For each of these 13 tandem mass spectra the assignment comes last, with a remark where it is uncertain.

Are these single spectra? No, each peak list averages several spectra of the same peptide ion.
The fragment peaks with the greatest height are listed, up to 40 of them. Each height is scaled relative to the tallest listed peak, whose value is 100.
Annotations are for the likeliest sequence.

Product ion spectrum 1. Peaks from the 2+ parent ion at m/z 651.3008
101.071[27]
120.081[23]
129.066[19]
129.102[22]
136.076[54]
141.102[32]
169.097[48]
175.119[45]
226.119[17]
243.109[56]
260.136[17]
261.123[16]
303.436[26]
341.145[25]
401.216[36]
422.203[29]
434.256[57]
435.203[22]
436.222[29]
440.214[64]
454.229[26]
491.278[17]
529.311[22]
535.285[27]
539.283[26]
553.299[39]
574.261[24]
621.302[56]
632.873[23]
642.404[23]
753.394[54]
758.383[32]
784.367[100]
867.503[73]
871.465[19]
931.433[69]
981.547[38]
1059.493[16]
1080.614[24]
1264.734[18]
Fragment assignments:
784.367	y6
931.433	y7
243.109	b3
621.302	y5
136.076	imm. Y
175.119	y1
101.071	a2
120.081	imm. F
435.203	y3
129.066	b2
1059.493	y8
Peptide: GANQFYSVMER, probability 99%

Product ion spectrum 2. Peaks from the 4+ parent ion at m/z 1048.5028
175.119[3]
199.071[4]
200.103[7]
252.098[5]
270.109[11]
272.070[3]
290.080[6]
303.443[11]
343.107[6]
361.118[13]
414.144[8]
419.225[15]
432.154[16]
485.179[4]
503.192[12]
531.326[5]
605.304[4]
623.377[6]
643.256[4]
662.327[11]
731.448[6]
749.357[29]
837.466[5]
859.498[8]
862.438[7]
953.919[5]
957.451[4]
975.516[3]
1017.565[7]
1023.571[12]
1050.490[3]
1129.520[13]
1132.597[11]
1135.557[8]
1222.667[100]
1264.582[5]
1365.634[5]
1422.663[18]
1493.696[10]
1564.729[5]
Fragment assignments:
1129.520	b11
1132.597	y11
859.498	y8
1017.565	y10
731.448	y7
531.326	y5
957.451	b9
175.119	y1
Peptide: GDLRQSNGETAPNDESIN(deam)N(deam)M(ox)LAKGTWQIDSAQSLSGLVR, probability 20%; alternatively GDLRQSNGETAPN(deam)DESINN(deam)M(ox)LAKGTWQIDSAQSLSGLVR, probability 20%; alternatively GDLRQSNGETAPN(deam)DESIN(deam)NM(ox)LAKGTWQIDSAQSLSGLVR, probability 20%; alternatively none of these, probability 40%
These differ only in where the modification sits.

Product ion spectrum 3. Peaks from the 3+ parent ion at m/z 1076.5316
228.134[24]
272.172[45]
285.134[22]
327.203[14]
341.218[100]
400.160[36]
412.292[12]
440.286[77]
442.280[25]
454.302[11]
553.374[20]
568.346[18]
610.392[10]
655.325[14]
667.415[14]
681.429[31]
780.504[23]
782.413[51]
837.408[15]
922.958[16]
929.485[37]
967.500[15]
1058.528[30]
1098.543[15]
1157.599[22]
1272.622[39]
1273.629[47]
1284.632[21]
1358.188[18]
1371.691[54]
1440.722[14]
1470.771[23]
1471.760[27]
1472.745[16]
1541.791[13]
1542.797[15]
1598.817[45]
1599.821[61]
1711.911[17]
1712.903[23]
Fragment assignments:
400.160	b3
1157.599	y24-NH3^2
285.134	b2
1284.632	y12
1358.188	y28^2
922.958	b19^2
967.500	y10
1098.543	y11
655.325	y7
1440.722	y14
Peptide: FHDIPN(deam)TAAHAVAAAADLGVWMVNVHASGGAR, probability 90%

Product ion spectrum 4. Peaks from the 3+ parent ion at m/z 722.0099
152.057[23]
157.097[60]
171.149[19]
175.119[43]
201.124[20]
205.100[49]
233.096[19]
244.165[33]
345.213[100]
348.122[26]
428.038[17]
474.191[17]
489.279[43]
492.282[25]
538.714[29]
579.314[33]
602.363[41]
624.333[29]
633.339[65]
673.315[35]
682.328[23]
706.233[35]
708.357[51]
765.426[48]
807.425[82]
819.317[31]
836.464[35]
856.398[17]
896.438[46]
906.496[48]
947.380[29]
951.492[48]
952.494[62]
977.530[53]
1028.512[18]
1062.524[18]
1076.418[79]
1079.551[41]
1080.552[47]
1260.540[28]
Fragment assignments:
765.426	y6
951.492	y8
1080.552	y9 13C
489.279	y4
175.119	y1
1079.551	y9
602.363	y5
836.464	y7
1062.524	y9-NH3
Peptide: GGEQN(deam)EDQLLQDAYLNSLR, probability 90%

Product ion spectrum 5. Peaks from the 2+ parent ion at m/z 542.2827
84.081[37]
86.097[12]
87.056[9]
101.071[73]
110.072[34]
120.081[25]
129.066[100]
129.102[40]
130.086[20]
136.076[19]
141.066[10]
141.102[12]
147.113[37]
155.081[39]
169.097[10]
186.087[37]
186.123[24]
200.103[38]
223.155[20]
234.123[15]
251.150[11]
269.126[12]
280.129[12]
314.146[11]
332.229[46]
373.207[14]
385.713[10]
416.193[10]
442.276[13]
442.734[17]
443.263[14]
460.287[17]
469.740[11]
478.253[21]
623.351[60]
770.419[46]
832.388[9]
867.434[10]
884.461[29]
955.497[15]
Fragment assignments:
129.066	b2
101.071	a2
623.351	y5
332.229	y3
770.419	y6
200.103	b3
186.087	int AN
84.081	imm. K-NH3
884.461	y7
120.081	imm. F
186.123	y2-H2O
478.253	y8^2
136.076	imm. Y
460.287	y4
442.734	y7^2
955.497	y8
443.263	y4-NH3
442.276	y4-H2O
314.146	b4
469.740	y8-NH3^2
867.434	y7-NH3
385.713	y6^2
87.056	imm. N
Peptide: GAANFYQKKG, probability 99%

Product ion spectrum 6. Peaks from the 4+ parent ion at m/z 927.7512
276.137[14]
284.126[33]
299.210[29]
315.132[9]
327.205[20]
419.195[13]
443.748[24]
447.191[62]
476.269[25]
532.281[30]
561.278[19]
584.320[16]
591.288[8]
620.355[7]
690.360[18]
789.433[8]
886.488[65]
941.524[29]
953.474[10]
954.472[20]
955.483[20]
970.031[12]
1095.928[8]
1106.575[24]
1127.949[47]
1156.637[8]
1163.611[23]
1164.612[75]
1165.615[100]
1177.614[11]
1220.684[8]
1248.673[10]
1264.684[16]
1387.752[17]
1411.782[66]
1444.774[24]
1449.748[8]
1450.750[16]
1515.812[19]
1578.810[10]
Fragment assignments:
1411.782	b28^2
447.191	int PGEY
1127.949	y32^3
284.126	int PGE
299.210	a4
941.524	b28^3
476.269	y4
1106.575	y10
1444.774	y14
443.748	y8^2
327.205	b4
1515.812	y15
690.360	y6
1387.752	y13
1177.614	y11
1220.684	y23^2
1156.637	y22^2
789.433	y7
Peptide: GGVIPGEYIPAVDKGIQEQLKAGPLAGYPVVDMGIR, probability 90%

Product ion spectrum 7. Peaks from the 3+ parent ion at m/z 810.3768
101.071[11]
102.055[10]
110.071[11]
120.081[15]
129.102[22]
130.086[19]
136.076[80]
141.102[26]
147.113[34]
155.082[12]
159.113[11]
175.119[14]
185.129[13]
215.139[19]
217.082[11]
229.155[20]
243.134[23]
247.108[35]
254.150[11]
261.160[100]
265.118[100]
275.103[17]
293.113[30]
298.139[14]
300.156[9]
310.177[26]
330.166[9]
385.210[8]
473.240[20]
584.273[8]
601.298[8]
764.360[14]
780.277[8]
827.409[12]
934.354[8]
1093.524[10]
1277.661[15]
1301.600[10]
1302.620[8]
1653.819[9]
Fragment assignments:
265.118	a2
136.076	imm. Y
147.113	y1
293.113	b2
310.177	y2
129.102	y1-H2O
473.240	y3
130.086	y1-NH3
275.103	b2-H2O
298.139	int PAE
764.360	y5
155.082	int PG
827.409	y14^2
254.150	int PGV
101.071	imm. Q
102.055	a1
1301.600	y10
1653.819	y14
601.298	y4
584.273	y4-NH3
1302.620	y10 13C
Peptide: EYAPAEDPGVVSVSEIYQYYK and a sodium ion in place of a proton (+21.982 Da), position not fixed by the fragments, probability 90%

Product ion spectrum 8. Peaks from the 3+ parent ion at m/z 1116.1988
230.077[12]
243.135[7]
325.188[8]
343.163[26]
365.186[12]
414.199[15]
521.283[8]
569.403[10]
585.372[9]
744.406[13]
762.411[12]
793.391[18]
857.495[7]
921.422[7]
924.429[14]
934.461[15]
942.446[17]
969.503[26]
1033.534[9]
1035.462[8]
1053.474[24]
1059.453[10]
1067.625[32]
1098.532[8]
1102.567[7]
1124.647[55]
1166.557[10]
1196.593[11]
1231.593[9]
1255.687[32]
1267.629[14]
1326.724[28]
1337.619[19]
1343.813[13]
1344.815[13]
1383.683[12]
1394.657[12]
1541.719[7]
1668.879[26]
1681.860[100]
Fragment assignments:
1053.474	y10
793.391	y8
924.429	y9
1394.657	y13
365.186	y3
1166.557	y11
1035.462	y10-H2O
Peptide: FSEPEKPDEPQVVINQDDLIEMGSQGVSMK, probability 90%

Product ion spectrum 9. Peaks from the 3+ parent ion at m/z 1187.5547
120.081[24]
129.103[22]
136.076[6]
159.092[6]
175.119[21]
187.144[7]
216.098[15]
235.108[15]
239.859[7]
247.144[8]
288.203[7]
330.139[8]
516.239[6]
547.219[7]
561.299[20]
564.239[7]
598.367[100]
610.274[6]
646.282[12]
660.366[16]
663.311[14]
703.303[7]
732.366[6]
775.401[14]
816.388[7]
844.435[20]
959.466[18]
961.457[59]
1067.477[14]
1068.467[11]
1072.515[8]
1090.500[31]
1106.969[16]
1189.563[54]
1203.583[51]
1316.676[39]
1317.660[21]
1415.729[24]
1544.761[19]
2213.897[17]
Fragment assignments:
598.367	y5
120.081	imm. F
129.103	y1-H2O
844.435	y7
959.466	y8
1106.969	y18^2
235.108	b2
663.311	b6
646.282	b6-NH3
330.139	int SQN
816.388	b8-NH3
703.303	b7-NH3
547.219	b5-NH3
564.239	b5
159.092	imm. W
136.076	imm. Y
Peptide: FSSQNVGLTITVTPC(cam)WC(cam)YGSETIDMDPTRPK, probability 90%

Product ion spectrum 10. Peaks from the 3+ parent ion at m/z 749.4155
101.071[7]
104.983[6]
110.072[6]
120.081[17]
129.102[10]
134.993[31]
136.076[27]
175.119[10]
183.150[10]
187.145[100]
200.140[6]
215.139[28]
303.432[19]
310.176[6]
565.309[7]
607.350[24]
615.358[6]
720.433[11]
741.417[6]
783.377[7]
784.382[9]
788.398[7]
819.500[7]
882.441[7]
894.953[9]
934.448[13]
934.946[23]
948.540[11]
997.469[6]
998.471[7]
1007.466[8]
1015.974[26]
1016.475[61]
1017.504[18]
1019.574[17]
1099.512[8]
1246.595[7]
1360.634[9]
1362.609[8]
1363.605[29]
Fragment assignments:
136.076	imm. Y
607.350	y5
1017.504	b9
1019.574	y9
120.081	imm. F
948.540	y8
720.433	y6
129.102	y1-H2O
819.500	y7
310.176	y2
615.358	y11^2
Peptide: FEKLLEADAPLAEVLPSIYK, probability 90%

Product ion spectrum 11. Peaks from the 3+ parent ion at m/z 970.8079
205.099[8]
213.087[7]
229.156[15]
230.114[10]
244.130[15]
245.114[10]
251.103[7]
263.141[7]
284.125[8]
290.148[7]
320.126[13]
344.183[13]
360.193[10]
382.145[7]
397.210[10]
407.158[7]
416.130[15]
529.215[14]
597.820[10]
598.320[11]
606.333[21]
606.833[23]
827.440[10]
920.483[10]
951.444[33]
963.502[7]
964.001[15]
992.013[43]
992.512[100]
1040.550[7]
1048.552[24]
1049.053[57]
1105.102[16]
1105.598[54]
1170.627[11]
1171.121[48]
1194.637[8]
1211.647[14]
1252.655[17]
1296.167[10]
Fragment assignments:
992.512	y18^2
1049.053	y19^2
1105.598	y20^2
1171.121	y21^2
606.833	y11^2 13C
606.333	y11^2
1252.655	y22^2
964.001	y17^2
1211.647	y11
320.126	b3
598.320	y11-NH3^2 13C
597.820	y11-NH3^2
827.440	y15^2
920.483	y16^2
1296.167	y23^2
205.099	b2
1194.637	y11-NH3
290.148	y2
382.145	int SYM
1040.550	y19-NH3^2
407.158	b4
251.103	int SY
Peptide: FGDSYMLIGSWLVN(deam)DQPAGIGIREDR, probability 90%

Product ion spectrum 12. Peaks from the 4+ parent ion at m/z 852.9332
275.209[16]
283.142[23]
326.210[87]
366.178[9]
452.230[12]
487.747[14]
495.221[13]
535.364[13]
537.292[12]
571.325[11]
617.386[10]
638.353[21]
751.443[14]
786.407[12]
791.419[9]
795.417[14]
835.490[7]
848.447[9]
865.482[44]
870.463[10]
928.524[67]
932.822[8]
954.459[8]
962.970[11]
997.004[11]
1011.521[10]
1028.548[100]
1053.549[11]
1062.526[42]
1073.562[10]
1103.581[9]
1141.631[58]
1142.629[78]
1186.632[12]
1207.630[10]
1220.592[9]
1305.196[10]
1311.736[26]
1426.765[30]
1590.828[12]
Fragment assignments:
1028.548	y8
1142.629	y9 13C
1141.631	y9
865.482	y7
1426.765	y12
1311.736	y11
283.142	int PNA
275.209	y2
795.417	y13^2
751.443	y6
495.221	b5-H2O
535.364	y4
786.407	y13-H2O^2
997.004	y17^2
1053.549	y18^2
571.325	y9^2
1011.521	y8-NH3
870.463	y23^3
617.386	int PVHAVI
1305.196	y23^2
Peptide: ETPNATWPVHAVITNSTYDGLLYNTDFIKK, probability 90%

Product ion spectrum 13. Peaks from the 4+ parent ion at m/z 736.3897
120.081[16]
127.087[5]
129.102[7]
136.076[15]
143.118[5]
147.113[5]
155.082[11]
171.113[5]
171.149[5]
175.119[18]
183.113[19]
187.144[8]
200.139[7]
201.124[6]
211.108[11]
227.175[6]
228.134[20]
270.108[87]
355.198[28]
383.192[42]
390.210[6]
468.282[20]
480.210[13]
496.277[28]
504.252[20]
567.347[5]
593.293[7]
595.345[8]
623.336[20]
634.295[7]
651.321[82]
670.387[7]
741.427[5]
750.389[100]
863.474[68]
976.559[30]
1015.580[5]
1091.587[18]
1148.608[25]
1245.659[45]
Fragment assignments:
750.389	y6
270.108	int PGD
651.321	y5
863.474	y7
1245.659	y11
383.192	int PGDL
976.559	y8
496.277	int PGDLL
1148.608	y10
228.134	int LN
504.252	y4
623.336	y11^2
1091.587	y9
175.119	y1
120.081	imm. F
155.082	int PG
595.345	int PGDLLV
634.295	y5-NH3
200.139	int LN-CO
227.175	int LL
390.210	y3
127.087	int PG-CO
Peptide: GALTHGTFTDLLDKLNPGDLLVFNNTR, probability 90%

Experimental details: Sample: Escherichia coli. Fragment ions were generated by HCD.